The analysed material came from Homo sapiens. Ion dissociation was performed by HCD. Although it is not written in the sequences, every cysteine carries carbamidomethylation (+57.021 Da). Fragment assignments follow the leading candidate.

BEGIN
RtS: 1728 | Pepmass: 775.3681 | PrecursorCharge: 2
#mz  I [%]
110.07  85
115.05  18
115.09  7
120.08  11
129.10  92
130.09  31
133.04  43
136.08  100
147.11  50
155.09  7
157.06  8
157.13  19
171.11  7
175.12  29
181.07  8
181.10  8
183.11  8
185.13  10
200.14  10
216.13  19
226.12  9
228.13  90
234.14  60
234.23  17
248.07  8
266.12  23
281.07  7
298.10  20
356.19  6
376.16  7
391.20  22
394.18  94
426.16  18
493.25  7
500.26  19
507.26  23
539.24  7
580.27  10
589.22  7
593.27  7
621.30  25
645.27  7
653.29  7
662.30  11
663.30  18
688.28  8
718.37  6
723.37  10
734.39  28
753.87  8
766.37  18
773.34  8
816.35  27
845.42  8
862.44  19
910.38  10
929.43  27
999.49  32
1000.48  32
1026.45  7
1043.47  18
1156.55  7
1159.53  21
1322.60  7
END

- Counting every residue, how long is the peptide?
  A total of 12 residues.

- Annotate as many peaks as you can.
  - 147.11: y_1
- 234.14: y_2
- 394.18: y_3
- 507.26: y_4
- 621.30: y_5
- 734.39: y_6
- 862.44: y_7
- 999.49: y_8
- 500.26: y_8++
- 1159.53: y_9
- 580.27: y_9++
- 1322.60: y_10
- 115.05: b_1
- 228.13: b_2
- 391.20: b_3
- 688.28: b_5
- 816.35: b_6
- 929.43: b_7
- 1043.47: b_8
- 1156.55: b_9
- 129.10: y_1-H2O
- 130.09: y_1-NH3
- 216.13: y_2-H2O
- 376.16: y_3-H2O
- 845.42: y_7-NH3
- 653.29: y_10-NH3++
- 1026.45: b_8-NH3
- 200.14: a_2
- 766.37: prec-H2O++
- 248.07: CS internal
- 266.12: HQ internal
- 298.10: CH internal
- 356.19: QLN internal
- 426.16: CHQ internal
- 493.25: HQLN internal
- 539.24: CHQL internal
- 589.22: YCHQ internal
- 110.07: imm H
- 133.04: imm C(cam)
- 136.08: imm Y

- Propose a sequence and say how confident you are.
  [Carbamyl]-ALYCHQLNICSK, probability 0.99

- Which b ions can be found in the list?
  b1, b2, b3, b5, b6, b7, b8 and b9.

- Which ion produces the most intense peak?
  m/z 136.08 is imm Y: the immonium ion of tyrosine.

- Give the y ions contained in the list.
  y1, y2, y3, y4, y5, y6, y7, y8, y9 and y10.

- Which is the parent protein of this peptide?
  Catenin alpha-1 (CTNNA1, P35221), residues 784 to 795 (not unique: other genes encoding it, 1).